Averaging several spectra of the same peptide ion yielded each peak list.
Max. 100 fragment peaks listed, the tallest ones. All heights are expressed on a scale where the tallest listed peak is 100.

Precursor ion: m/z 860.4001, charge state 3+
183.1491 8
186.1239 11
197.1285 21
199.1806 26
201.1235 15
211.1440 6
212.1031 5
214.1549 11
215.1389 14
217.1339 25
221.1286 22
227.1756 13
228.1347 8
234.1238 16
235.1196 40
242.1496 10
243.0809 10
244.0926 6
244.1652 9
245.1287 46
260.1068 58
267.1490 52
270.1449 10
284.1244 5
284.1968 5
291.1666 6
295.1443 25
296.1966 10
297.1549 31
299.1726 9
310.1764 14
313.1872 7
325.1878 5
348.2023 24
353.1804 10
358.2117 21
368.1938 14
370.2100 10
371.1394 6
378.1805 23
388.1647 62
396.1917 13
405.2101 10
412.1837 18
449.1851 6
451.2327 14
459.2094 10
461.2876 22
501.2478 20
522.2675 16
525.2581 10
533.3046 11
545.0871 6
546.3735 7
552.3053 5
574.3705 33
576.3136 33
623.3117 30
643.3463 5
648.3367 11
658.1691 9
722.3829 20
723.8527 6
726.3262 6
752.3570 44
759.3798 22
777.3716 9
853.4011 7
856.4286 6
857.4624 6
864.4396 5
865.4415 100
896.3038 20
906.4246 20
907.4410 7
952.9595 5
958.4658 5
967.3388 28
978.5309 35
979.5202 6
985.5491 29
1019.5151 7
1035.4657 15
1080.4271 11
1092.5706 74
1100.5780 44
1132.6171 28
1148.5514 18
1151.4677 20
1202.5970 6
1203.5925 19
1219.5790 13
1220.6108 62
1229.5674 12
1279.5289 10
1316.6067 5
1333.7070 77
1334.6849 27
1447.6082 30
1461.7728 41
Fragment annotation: 186.1239: y2-H2O, 267.1490: y5++, 291.1666: y3, 295.1443: b2, 368.1938: a3, 378.1805: b3-H2O, 396.1917: b3, 405.2101: y4, 525.2581: b4-H2O, 533.3046: y5, 648.3367: y6, 759.3798: y7-H2O, 777.3716: y7, 853.4011: y15++, 906.4246: y8, 907.4410: y8 M+1, 1035.4657: y9, 1148.5514: y10, 1219.5790: y11, 1316.6067: y12-H2O
Hits:
#1 FFTFMSIEEIN(+0.98)ALEEEDKNSGK	0.99
Modifications: deamidation on N11; Molecular formula: C114H171N25O41S; Monoisotopic mass: 2578.1785 Da; Share of listed intensity explained: 16%; Bonds covered: 12 of 21; Protein's organism: Escherichia coli; Order not shown by the fragments: F4-I7, E8-N11, S20-K22

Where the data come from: The sample was obtained from Escherichia coli. These are HCD spectra.